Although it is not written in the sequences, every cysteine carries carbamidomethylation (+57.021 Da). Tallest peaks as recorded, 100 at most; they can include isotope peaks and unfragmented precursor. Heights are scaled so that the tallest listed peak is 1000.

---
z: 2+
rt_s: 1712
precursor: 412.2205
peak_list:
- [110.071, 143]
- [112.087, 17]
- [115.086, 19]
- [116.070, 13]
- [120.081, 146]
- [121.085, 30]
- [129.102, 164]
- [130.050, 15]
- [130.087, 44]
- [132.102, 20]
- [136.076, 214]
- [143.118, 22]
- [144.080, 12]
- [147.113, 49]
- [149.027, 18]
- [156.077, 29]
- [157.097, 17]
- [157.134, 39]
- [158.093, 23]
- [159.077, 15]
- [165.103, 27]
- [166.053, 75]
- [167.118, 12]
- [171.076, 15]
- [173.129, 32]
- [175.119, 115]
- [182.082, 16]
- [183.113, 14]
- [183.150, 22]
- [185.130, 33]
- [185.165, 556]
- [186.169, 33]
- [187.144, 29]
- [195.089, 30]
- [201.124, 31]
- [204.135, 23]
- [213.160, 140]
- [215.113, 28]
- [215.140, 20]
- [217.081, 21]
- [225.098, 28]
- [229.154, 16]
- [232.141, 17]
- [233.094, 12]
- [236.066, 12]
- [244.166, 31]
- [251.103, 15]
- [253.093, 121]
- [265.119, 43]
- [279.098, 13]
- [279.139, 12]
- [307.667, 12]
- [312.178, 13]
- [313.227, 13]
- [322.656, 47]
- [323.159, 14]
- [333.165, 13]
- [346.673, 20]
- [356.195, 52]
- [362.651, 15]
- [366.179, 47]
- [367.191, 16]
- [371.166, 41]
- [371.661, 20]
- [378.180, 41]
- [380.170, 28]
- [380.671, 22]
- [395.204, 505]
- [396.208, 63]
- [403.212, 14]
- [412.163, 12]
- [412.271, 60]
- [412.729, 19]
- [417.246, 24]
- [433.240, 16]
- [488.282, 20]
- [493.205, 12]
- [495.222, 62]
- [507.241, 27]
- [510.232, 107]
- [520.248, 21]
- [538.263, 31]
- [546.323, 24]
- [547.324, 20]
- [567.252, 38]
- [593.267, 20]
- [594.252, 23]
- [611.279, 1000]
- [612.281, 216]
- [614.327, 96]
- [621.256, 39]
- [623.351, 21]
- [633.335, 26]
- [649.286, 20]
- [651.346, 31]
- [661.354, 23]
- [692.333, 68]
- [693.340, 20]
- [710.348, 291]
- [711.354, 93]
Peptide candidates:
- IVTDYGR (0.99)
Modifications: none; Error: +3.5 ppm; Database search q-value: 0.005; From protein: Carboxypeptidase A1 (cpa1, Q4VBJ2); Location: 195-201; Species: Danio rerio; Residues whose order the peaks leave open: none
Explained peaks:
imm. R-NH3: 112.087
imm. Y: 136.076
y1-NH3: 158.093
internal VT-CO: 173.129
y1: 175.119
internal VT-H2O: 183.113
a2: 185.165
a2 isotope: 186.169
internal VT: 201.124
b2: 213.160
y2-NH3: 215.113
internal TD: 217.081
y2: 232.141
internal DY-CO: 251.103
internal DY: 279.098
y6-H2O 2+: 346.673
y3-NH3: 378.180
y3: 395.204
y3 isotope: 396.208
parent-H2O 2+: 403.212
y4-NH3: 493.205
y4: 510.232
y5-H2O: 593.267
y5-NH3: 594.252
y5: 611.279
y5 isotope: 612.281
y6-H2O: 692.333
y6-H2O isotope: 693.340
y6: 710.348
y6 isotope: 711.354

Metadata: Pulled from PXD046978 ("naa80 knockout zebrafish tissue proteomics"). Material from Danio rerio was analysed. Sample details: material: gut; genotype: wild type. The protease used was trypsin. Spectra were acquired by HCD fragmentation; the instrument was Orbitrap Exploris 480.